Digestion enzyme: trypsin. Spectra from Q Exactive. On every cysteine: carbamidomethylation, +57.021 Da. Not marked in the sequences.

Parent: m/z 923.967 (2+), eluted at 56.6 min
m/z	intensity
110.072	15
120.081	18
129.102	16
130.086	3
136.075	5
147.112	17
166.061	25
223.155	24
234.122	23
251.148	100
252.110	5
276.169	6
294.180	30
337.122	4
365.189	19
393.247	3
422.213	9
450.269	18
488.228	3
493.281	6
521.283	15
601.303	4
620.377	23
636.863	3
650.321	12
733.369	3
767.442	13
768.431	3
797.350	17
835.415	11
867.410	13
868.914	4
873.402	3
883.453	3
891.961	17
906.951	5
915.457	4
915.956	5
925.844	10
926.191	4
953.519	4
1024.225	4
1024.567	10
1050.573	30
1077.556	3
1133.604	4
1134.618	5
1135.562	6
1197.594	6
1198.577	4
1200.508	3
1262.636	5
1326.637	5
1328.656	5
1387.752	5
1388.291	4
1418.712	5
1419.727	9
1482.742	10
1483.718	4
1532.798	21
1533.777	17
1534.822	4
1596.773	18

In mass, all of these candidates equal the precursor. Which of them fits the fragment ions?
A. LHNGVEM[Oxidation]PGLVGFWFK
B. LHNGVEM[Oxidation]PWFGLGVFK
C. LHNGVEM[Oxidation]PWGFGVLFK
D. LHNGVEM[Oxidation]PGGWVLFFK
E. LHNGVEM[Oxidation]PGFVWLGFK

It's B: LHNGVEM[Oxidation]PWFGLGVFK.

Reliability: confident
Peaks accounted for:
  110.07 imm(H)
  120.08 imm(F)
  129.10 y1-H2O
  130.09 y1-NH3
  147.11 y1
  223.16 a2
  251.15 b2
  252.11 internal HN
  276.17 y2-H2O
  294.18 y2
  365.19 b3
  393.25 y3
  422.21 b4
  450.27 y4
  488.23 internal PWFG
  521.28 b5
  620.38 y6
  650.32 b6
  733.37 y13-NH3(2+)
  767.44 y7
  797.35 b7
  867.41 y15(2+)
  891.96 parent-CH4SO(2+)
  915.46 parent-NH3(2+)
  915.96 parent-NH3(2+) iso1
  953.52 y8
  1050.57 y9
  1133.60 y10-CH4SO
  1197.59 y10
  1326.64 y11
  1482.74 y13
  1596.77 y14